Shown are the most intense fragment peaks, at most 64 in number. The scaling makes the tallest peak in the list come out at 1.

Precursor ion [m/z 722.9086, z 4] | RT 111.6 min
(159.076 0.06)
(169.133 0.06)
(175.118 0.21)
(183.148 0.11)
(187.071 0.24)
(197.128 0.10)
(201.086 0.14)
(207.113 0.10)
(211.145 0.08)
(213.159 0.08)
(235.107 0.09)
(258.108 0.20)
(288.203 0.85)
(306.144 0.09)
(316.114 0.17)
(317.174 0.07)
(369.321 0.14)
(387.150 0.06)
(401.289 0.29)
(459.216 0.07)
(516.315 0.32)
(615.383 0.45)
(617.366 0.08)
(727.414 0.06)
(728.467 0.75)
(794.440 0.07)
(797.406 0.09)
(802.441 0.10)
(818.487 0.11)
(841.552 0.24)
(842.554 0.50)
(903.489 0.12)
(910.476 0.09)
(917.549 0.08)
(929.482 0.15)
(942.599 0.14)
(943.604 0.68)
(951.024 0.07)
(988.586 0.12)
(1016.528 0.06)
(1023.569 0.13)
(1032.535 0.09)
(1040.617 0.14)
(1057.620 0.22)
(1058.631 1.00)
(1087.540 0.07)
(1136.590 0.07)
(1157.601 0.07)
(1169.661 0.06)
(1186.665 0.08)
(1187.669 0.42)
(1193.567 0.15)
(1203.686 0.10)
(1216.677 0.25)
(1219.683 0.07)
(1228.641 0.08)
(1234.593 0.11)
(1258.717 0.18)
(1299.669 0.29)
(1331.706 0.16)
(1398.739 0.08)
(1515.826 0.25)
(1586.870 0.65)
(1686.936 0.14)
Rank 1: VLNILHQVASQVAALDLGYRPGVADIR (90%)
Modified residues: none; Formula: C129H214N38O37; Calculated mass: 2887.6032 Da; Intensity explained: 27%; Bond coverage: 12 of 26; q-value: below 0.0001; Precursor neutral mass: 2887.605 Da
Labelled peaks:
  175.118 y1
  213.159 b2
  288.203 y2
  727.414 y7
  818.487 b7
  917.549 b8
  951.024 y18^2+
  988.586 b9
  1057.620 b10-H2O
  1186.665 b11-NH3
  1203.686 b11
  1216.677 y11
  1331.706 y12
  1515.826 y14
  1586.870 y15
Probable co-eluting peptide: ADAEDTLLVDLLR, 2+, precursor 722.39. Ions: b2 187.071, b3 258.108, b4 387.150, y3 401.289, y4 516.315, y5 615.383, y6 728.467, y7 841.552, y8 942.599

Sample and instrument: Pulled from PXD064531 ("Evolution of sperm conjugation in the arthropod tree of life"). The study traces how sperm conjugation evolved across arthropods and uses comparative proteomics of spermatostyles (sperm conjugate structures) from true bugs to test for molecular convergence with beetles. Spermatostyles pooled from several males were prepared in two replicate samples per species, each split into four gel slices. Sample conditions: organism: Cuerna striata; material: spermatostyles (pooled from several males); extract: SDS-PAGE gel slice, in-gel tryptic digest; fraction: gel slice 2. The protease here was trypsin. Instrument of acquisition: Orbitrap Fusion Lumos.